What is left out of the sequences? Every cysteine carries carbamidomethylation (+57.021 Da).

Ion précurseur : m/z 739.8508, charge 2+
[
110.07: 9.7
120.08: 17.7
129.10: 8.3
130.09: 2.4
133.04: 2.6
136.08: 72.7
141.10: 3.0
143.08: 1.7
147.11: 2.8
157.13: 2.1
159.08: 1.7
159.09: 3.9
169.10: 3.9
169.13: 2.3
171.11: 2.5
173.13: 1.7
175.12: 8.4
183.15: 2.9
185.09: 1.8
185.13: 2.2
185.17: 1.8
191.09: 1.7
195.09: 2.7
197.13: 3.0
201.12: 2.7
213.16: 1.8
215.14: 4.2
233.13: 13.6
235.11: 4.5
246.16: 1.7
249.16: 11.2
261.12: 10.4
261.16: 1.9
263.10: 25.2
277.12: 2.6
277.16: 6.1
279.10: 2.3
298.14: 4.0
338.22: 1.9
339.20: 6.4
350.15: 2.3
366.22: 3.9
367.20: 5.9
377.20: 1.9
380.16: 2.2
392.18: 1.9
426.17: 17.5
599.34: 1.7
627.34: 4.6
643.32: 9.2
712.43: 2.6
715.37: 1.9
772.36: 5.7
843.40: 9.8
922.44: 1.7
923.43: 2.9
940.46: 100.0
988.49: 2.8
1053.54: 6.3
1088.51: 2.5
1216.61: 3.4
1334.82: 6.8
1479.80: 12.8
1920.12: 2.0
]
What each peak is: y1 +R at 175.12, y2 +A at 246.16, y5 +YSF at 643.32, y6 +E at 772.36, y7 +A at 843.40, y8 +P at 940.46, y9 +L at 1053.54, y10 +Y at 1216.61, b2 +FD at 263.10, b3 +Y at 426.17, y8-H2O at 922.44, y8-NH3 at 923.43, a2 at 235.11, int(PA-CO) at 141.10, int(PA) at 169.10, int(YL-CO) at 249.16, int(YL) at 277.16, int(DY) at 279.10, int(PAE) at 298.14, int(DYL) at 392.18, immonium F at 120.08, immonium Y at 136.08
Peptide: FDYLPAEYSFAR, 0.99
Mods: none | Calculated monoisotopic mass: 1477.6878 Da | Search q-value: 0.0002 | Taxon: Streptomyces rimosus | Stretches of unproven order: F1-D2, Y8-F10

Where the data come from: Organism of origin: Streptomyces rimosus subsp. rimosus. Sample details: material: cells. Proteins were subjected to digestion with trypsin. MS used: Q Exactive HF. The peak lists were processed by MaxQuant, which moves fragments of known charge to their 1+ m/z.